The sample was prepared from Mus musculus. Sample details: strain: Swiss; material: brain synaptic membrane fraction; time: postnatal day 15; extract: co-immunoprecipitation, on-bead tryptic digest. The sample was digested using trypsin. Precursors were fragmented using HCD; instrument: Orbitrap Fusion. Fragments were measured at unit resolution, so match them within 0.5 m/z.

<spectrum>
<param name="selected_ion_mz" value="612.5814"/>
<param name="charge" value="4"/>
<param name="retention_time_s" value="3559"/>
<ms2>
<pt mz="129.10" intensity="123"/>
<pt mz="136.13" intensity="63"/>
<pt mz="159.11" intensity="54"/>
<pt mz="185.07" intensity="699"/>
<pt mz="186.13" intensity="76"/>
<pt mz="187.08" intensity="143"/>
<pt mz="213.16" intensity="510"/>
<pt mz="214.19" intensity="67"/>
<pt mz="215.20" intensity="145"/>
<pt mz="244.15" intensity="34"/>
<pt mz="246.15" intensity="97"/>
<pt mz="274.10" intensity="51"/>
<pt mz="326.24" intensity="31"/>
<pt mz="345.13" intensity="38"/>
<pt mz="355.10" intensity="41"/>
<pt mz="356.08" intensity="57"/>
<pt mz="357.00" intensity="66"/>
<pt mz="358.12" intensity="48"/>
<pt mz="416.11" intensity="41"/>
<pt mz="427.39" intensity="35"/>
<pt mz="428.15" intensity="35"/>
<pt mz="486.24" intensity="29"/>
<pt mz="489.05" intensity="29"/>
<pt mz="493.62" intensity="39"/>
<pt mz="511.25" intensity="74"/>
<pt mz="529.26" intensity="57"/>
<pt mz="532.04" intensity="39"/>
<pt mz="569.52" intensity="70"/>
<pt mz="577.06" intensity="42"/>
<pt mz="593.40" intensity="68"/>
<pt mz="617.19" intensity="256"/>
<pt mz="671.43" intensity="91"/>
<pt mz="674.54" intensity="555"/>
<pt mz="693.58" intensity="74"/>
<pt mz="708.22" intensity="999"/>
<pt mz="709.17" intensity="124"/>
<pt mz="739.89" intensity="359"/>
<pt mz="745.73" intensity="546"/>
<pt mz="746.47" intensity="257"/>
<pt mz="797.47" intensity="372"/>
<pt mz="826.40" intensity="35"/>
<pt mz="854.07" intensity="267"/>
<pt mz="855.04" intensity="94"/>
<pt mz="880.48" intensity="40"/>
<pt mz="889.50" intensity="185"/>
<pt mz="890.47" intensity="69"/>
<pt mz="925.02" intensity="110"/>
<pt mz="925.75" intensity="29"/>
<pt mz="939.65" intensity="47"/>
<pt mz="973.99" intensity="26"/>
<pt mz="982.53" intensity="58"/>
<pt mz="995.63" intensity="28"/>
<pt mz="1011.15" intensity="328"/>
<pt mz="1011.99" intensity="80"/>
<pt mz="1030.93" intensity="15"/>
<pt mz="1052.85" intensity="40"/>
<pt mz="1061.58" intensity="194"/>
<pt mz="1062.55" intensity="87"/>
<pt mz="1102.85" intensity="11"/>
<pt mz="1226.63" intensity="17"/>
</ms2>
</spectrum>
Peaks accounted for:
  246.15 y2
  1226.63 y11
  671.43 y12++
  739.89 y13++
  797.47 y14++
  854.07 y15++
  889.50 y16++
  925.02 y17++
  617.19 y17+++
  982.53 y18++
  1011.15 y19++
  674.54 y19+++
  1061.58 y20++
  708.22 y20+++
  745.73 y21+++
  213.16 b2
  326.24 b3
  427.39 b4
  880.48 y16-H2O++
  185.07 a2
Likeliest peptide: IVITGDAALDHDQALAQAIREAR, almost certain, 99%
Mods: none
Chemical formula: C104H175N33O35
Explained intensity: 69%
Bond coverage: 12 of 22
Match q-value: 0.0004
Protein: Band 4.1-like protein 2 (Epb41l2, O70318)
Position in protein: 941-963
Taxon: Mus musculus
Order not shown by the fragments: I1-V2, Q13-E21, A22-R23